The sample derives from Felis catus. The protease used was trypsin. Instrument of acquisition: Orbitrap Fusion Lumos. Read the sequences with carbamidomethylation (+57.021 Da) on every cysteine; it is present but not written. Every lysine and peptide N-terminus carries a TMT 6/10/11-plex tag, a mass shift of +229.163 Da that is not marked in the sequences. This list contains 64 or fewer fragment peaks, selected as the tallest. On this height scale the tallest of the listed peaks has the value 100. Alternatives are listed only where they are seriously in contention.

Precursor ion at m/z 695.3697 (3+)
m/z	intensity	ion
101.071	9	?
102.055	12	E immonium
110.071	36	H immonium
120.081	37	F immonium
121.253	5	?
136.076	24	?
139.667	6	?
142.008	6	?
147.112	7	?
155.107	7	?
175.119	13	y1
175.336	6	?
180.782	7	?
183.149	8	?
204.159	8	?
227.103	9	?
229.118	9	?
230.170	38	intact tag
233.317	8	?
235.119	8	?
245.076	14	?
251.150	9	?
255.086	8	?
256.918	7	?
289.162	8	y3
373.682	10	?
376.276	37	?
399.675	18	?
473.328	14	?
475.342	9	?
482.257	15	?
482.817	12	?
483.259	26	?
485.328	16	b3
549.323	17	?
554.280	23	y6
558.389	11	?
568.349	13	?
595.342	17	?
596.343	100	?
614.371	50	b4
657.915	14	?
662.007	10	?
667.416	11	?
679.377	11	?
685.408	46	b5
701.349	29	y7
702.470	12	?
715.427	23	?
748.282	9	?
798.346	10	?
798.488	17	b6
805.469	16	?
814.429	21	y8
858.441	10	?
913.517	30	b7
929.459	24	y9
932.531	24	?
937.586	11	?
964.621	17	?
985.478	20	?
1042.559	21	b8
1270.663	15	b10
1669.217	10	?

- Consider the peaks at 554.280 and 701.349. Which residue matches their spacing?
  The interval measures 147.069 and matches phenylalanine (F), residue mass 147.068.

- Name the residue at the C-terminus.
  Arginine (R)

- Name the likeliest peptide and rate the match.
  {"AALEAIDELDLFGAHGGR": 0.99}